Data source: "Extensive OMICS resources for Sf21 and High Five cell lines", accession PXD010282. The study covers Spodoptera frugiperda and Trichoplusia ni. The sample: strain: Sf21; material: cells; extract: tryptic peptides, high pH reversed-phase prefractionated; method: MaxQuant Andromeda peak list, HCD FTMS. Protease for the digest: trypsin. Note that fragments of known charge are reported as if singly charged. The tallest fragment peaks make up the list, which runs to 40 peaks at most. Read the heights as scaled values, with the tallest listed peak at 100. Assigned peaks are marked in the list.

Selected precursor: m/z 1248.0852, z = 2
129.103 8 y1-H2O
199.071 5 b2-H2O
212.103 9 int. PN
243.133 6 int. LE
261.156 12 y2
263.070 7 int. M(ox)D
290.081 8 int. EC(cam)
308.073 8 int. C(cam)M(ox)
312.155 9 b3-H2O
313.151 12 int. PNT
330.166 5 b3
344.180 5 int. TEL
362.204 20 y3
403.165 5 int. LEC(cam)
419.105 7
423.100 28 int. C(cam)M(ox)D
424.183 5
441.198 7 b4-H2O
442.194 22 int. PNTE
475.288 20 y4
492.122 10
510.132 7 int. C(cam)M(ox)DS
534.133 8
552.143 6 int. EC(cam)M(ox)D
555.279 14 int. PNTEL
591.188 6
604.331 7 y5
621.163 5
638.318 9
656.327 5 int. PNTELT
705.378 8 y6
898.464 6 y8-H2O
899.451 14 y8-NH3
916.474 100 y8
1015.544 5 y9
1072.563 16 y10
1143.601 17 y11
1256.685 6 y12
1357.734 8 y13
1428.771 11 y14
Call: ESLEC(cam)M(ox)DSVATLAGVPNTELTNK
Assignment confidence: almost certain
Modified residues: carbamidomethylation on C5 and oxidation on M6
Explained intensity: 90%
Protein match: Probable elongation factor 1-delta isoform X1 (LOC118279562, A0A2H1WYK3)
Species: Spodoptera frugiperda